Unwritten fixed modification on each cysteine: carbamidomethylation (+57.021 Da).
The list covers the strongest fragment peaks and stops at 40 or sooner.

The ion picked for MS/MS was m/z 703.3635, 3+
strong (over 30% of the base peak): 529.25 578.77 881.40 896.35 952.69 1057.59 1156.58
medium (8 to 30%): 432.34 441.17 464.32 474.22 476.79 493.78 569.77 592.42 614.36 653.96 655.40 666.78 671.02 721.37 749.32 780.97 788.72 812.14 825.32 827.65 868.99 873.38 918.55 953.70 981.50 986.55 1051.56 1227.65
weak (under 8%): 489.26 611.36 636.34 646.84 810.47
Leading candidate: [+27.9949]-IMTEKELLAVACEQFLGK, probability 75%; alternatively IMTEK[+27.9949]ELLAVACEQFLGK, probability 5%
Positional isomers that this scan does not fully resolve.
Measured neutral mass: 2107.069 Da
Marked peaks (top candidate): y7++ (441.17); y4 (464.32); y8++ (476.79); b8++ (493.78); b9++ (529.25); b10++ (578.77); y5 (592.42); b11++ or b5-NH3 (614.36); y6 (721.37); b7 (873.38); y7 (881.40); b15++ (896.35); y16++ (918.55); b16++ or y8 (952.69); b17++ (981.50); b8 (986.55); y9 (1051.56); b9 (1057.59); b10 (1156.58); b11 (1227.65)

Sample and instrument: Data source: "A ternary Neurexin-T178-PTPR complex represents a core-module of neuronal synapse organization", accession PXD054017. Species in the dataset: Mus musculus and Rattus norvegicus. Experimental condition: material: brain membrane fraction; treatment: affinity purification with anti-TAFA2; method: Orbitrap Elite, CID top10. Cleavage enzyme: trypsin. Precursors were fragmented using CID. Expect fragment mass errors of up to 0.5 m/z.